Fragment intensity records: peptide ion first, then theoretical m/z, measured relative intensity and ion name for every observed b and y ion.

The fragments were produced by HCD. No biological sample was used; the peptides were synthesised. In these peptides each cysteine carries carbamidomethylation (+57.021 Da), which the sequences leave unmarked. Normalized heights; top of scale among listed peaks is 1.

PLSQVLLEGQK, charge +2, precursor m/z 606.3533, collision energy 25
(211.144 : 0.500) <b2>, (298.176 : 0.125) <b3>, (332.193 : 0.188) <y3>, (426.235 : 0.125) <b4>, (461.235 : 0.125) <y4>, (525.303 : 0.188) <b5>, (574.320 : 0.188) <y5>, (638.387 : 0.125) <b6>, (687.404 : 0.375) <y6>, (786.472 : 0.188) <y7>,
(914.531 : 0.125) <y8>, (1001.563 : 1.000) <y9>, (1114.647 : 0.125) <y10>

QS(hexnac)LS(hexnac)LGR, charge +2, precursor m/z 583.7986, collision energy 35
(175.119 : 1.000) <y1>, (232.140 : 0.410) <y2>, (345.224 : 0.320) <y3>, (635.336 : 0.300) <y4>, (748.420 : 0.350) <y5>

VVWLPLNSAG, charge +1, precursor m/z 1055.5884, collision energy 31
(199.144 : 0.130) <b2>, (234.108 : 0.010) <y3>, (348.151 : 0.120) <y4>, (385.223 : 0.730) <b3>, (461.235 : 0.020) <y5>, (498.307 : 0.160) <b4>, (558.288 : 1.000) <y6>, (595.360 : 0.060) <b5>, (671.372 : 0.140) <y7>, (708.444 : 0.020) <b6>,
(822.487 : 0.010) <b7>, (909.519 : 0.020) <b8>

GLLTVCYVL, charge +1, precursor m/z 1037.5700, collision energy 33
(171.113 : 0.605) <b2>, (231.170 : 0.158) <y2>, (284.197 : 0.790) <b3>, (385.245 : 1.000) <b4>, (484.313 : 0.237) <b5>, (554.264 : 0.263) <y4>, (644.344 : 0.184) <b6>, (807.407 : 0.184) <b7>

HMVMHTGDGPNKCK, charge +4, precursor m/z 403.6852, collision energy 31
(147.113 : 0.190) <y1>, (218.123 : 0.030) <y3^2>, (269.107 : 0.700) <b2>, (307.143 : 0.610) <y2>, (318.641 : 0.240) <b5^2>, (323.671 : 0.220) <y5^2>, (326.155 : 0.030) <y9^3>, (352.181 : 0.750) <y6^2>, (368.175 : 0.610) <b3>, (369.165 : 0.240) <b6^2>,
(371.842 : 0.060) <y10^3>, (397.675 : 0.130) <b7^2>, (409.695 : 0.080) <y7^2>, (415.522 : 0.040) <y11^3>, (435.238 : 0.310) <y3>, (438.206 : 0.230) <y8^2>, (455.189 : 0.550) <b8^2>, (483.700 : 1.000) <b9^2>, (488.729 : 0.280) <y9^2>, (499.216 : 0.570) <b4>,
(549.281 : 0.310) <y4>, (557.259 : 0.120) <y10^2>, (589.247 : 0.070) <b11^2>, (622.779 : 0.070) <y11^2>, (636.274 : 0.110) <b5>, (646.334 : 0.060) <y5>, (672.313 : 0.040) <y12^2>, (703.356 : 0.170) <y6>, (818.383 : 0.060) <y7>, (875.404 : 0.080) <y8>,
(976.452 : 0.050) <y9>

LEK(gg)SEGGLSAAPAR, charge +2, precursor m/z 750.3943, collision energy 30
(175.119 : 0.050) <y1>, (243.134 : 0.050) <b2>, (246.156 : 0.020) <y2>, (343.209 : 0.410) <y3>, (414.246 : 0.170) <y4>, (485.272 : 0.440) <b3>, (572.315 : 0.410) <y6>, (627.820 : 0.010) <b12^2>, (629.331 : 0.500) <y12^2>, (685.399 : 0.070) <y7>,
(693.852 : 0.130) <y13^2>, (701.346 : 0.070) <b5>, (742.421 : 0.170) <y8>, (758.368 : 0.030) <b6>, (799.442 : 0.560) <y9>, (815.389 : 0.020) <b7>, (928.485 : 0.440) <y10>, (1015.517 : 1.000) <y11>, (1086.543 : 0.030) <b10>, (1157.580 : 0.080) <b11>,
(1257.655 : 0.120) <y12>, (1386.697 : 0.010) <y13>

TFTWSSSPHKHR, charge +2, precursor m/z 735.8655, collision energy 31
(175.119 : 0.280) <y1>, (249.123 : 0.410) <b2>, (312.178 : 0.350) <y2>, (350.171 : 0.230) <b3>, (424.728 : 0.050) <y7^2>, (440.273 : 0.140) <y3>, (468.244 : 0.130) <y8^2>, (561.284 : 0.370) <y9^2>, (577.332 : 0.060) <y4>, (611.807 : 0.710) <y10^2>,
(623.282 : 0.040) <b5>, (674.385 : 0.460) <y5>, (685.342 : 0.140) <y11^2>, (761.417 : 0.240) <y6>, (848.449 : 0.450) <y7>, (935.481 : 1.000) <y8>, (1031.458 : 0.050) <b9>, (1121.560 : 0.430) <y9>, (1159.553 : 0.100) <b10>, (1222.608 : 0.340) <y10>